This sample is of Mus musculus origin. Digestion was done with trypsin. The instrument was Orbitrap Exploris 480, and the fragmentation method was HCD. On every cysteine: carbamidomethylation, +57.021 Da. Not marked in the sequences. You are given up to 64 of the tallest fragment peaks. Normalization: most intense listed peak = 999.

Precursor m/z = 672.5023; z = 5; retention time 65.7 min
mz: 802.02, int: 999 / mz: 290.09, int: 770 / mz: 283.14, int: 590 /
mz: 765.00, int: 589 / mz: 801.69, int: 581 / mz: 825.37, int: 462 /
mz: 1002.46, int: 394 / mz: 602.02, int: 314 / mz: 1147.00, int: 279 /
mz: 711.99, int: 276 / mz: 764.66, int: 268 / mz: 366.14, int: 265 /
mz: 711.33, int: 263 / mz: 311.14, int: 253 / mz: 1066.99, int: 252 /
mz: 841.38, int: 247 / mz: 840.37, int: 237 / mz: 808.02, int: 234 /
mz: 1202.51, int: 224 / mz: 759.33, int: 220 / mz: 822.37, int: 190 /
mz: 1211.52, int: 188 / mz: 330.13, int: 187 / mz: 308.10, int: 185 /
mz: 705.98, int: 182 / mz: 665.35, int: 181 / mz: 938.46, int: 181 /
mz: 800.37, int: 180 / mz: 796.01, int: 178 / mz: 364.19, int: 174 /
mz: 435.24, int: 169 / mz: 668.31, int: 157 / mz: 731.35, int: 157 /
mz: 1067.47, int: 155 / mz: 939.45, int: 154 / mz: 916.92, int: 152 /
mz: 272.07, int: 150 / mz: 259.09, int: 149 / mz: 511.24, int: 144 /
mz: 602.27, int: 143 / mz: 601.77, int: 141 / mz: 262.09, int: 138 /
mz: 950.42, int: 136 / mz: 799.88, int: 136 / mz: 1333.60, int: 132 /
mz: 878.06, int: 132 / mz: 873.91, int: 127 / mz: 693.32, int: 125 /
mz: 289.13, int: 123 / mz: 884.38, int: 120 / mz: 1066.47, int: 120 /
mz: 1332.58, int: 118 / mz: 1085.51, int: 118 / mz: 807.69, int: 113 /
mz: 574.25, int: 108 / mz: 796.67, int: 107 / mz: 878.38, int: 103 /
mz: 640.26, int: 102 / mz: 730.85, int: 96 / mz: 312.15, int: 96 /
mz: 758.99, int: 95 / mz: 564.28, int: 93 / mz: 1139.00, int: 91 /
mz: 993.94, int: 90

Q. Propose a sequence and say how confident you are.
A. TVYFAEEVQCEGNSFHKSCFLCMVCKK [99%]

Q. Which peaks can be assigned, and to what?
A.
765.00 y18+++ isotope
825.37 y6+
764.66 y18+++
711.33 b6+
841.38 b7+ isotope
840.37 b7+
1202.51 b20-NH3++
822.37 b7-H2O+
330.13 internal AEE
665.35 y5+
938.46 y7+
364.19 b3+
435.24 y3+
668.31 y16+++
731.35 y11++ isotope
939.45 b8+
693.32 b6-H2O+
1066.47 y17++
1332.58 y10+
1085.51 y8+
730.85 y11++
564.28 b5-H2O+

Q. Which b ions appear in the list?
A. b3, b6, b7 and b8.

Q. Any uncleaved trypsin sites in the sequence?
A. missed=2; after K17 and K26.